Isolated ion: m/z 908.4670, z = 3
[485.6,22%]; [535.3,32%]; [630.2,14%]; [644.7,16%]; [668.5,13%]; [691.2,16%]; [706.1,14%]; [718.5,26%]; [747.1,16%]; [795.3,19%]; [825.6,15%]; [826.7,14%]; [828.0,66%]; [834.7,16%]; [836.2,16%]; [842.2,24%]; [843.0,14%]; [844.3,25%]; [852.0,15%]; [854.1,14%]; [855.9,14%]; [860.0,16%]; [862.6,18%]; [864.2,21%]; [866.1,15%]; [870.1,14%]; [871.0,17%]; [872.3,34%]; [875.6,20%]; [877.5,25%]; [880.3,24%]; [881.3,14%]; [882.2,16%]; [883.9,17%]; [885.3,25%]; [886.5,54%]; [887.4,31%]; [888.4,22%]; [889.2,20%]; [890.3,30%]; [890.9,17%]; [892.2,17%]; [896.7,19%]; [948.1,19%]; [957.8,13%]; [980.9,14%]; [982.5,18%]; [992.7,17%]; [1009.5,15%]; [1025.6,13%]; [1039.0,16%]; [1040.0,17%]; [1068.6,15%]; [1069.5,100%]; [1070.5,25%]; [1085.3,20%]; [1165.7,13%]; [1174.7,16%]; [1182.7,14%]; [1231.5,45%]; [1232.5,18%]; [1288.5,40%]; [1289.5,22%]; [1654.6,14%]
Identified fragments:
- 1231.5: y10
- 1288.5: y11
- 644.7: y11(2+)
- 1654.6: y15
- 828.0: y15(2+)
- 877.5: y16(2+)
- 630.2: b4
- 1069.5: b8
- 535.3: b8(2+)
- 718.5: b12(2+)
- 747.1: b13(2+)
- 795.3: b14(2+)
- 1025.6: b18(2+)
- 1070.5: b8 isotope
- 1232.5: y10 isotope
- 1289.5: y11 isotope
Top hit: [TMT6plex]-MPGDIQVVPIGVGPDVDMQELER
Conf.: strong, 90%
Molecular formula: C115[13C]4H196N29[15N]O38S2
Error: -3.0 ppm
Intensity explained: 35%
Bonds covered: 7 of 22

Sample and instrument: The sample was taken from Sus scrofa domesticus. Experimental condition: material: lung tissue; tmt mix: control and hydrogen sulfide inhalation lung samples; fraction: fraction 4. Digestion was done with trypsin. Tandem mass spectra were obtained on Orbitrap Fusion Lumos by means of CID fragmentation. Fragment masses are of low resolution, good to about 0.5 m/z.